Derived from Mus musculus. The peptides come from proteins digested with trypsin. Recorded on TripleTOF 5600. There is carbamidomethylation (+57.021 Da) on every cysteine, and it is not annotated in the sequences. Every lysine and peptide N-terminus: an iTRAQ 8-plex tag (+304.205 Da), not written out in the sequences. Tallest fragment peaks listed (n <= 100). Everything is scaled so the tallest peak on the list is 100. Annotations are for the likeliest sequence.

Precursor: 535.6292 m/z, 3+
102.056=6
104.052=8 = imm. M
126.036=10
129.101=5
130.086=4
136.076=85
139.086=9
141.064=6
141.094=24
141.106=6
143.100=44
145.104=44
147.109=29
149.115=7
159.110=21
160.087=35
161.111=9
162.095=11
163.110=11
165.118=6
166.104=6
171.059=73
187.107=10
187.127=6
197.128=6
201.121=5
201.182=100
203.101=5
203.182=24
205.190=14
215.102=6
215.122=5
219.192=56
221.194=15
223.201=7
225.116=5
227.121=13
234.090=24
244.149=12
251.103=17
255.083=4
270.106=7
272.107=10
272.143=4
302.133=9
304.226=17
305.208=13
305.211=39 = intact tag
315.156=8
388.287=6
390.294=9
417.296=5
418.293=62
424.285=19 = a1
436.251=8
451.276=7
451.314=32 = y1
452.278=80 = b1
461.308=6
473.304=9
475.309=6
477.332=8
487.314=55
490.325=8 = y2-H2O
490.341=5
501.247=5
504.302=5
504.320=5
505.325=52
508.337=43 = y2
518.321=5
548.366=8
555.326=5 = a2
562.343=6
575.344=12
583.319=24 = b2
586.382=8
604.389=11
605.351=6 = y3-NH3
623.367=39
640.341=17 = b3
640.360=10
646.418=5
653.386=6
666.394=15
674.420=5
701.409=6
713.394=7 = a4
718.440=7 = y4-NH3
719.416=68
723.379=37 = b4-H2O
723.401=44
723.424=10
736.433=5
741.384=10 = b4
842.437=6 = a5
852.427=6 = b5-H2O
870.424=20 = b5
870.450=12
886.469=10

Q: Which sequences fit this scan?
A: {"FMGTELNGK": "99%"}

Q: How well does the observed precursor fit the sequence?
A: The error is -12.2 ppm relative to the theoretical m/z of 535.6357.

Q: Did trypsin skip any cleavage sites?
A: Missed sites: 0.

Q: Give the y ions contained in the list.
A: y1 and y2.